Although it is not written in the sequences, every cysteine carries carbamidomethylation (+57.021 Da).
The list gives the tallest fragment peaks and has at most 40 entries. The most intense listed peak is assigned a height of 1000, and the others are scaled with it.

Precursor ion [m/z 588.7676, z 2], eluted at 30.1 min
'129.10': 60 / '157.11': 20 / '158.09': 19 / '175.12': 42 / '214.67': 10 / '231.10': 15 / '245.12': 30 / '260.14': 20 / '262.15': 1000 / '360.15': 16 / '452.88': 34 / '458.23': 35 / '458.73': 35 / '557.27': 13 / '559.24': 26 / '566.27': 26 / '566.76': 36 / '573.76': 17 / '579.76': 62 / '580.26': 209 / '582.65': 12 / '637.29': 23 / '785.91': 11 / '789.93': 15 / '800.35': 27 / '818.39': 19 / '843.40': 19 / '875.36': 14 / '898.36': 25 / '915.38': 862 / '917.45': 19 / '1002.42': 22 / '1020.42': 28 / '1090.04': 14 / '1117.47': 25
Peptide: RESTYYDSR
Match probability: 0.99
Mods: none
Elemental formula: C49H73N15O19
Precursor error: -0.1 ppm
Explained intensity: 83%
Cleavages seen: 5 of 8
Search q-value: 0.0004
Annotated peaks: 157.11 = y1-H2O, 158.09 = y1-NH3, 175.12 = y1, 245.12 = y2-NH3, 262.15 = y2, 360.15 = y3-NH3, 579.76 = p-H2O++, 580.26 = p-NH3++, 637.29 = b5, 800.35 = b6, 898.36 = b7-NH3, 915.38 = b7, 1002.42 = b8, 1020.42 = y8

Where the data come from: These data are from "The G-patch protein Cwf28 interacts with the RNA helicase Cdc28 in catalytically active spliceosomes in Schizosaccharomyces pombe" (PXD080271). The analysed material came from Schizosaccharomyces pombe. Sample details: strain: h- cwf28-TAP::KanMX4; genotype: Cwf28 C-terminally TAP-tagged; material: tandem affinity purification eluate from cells; treatment: bait: Cwf28-TAP; medium: YE + 5S, 32 °C; extract: tandem affinity purification, tryptic digest. The digest was prepared with trypsin. Instrument: LTQ Orbitrap Elite, HCD.